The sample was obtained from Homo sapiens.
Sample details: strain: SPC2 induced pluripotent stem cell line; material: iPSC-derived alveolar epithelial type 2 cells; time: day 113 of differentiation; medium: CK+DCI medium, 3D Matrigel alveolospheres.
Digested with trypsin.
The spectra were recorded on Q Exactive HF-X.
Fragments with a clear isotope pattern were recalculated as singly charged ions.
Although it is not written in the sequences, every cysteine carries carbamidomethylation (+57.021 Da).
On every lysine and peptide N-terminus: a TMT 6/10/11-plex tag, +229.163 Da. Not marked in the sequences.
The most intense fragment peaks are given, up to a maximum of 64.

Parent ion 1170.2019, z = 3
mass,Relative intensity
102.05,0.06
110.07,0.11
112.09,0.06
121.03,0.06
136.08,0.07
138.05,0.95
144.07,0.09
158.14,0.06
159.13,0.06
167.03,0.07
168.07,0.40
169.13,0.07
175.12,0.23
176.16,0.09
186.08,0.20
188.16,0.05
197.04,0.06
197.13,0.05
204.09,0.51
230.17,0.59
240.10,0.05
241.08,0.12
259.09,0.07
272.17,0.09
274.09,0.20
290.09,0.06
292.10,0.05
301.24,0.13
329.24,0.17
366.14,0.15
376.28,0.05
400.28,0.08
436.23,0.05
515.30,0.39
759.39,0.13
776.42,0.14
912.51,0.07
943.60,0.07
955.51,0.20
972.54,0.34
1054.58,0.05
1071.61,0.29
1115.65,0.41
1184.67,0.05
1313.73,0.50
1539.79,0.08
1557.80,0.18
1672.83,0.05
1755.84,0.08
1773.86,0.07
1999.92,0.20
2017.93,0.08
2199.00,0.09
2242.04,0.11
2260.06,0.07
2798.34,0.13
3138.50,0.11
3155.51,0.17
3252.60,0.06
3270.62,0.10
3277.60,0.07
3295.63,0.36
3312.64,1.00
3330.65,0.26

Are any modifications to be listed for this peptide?
Yes. Mods: phosphorylation on S8 and phosphorylation on S10.

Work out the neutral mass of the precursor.
Multiplying (m/z − 1.00728) by 3 gives a neutral mass of 3507.584 Da.

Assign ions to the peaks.
175.12 = y1 +R | 436.23 = y3 +FN | 776.42 = y6 +PSR | 972.54 = y8 +PV | 1071.61 = y9 +V | 1313.73 = y11 +LE | 1557.80 = y13 +ED | 1672.83 = y14 +D | 329.24 = b1 +V | 400.28 = b2 +A | 515.30 = b3 +D | 943.60 = b5 +AK | 1115.65 = b7 +GD | 759.39 = y6-NH3 | 955.51 = y8-NH3 | 1054.58 = y9-NH3 | 1539.79 = y13-H2O | 1999.92 = y17-H3PO4 | 1184.67 = b8-H3PO4 | 301.24 = a1 | 102.05 = E immonium | 112.09 = R-NH3 immonium | 230.17 = cleaved tag

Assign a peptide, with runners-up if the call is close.
VADAKGDS[+79.9663]ES[+79.9663]EEDEDLEVPVPSRFNR
Confidence in the match: 99%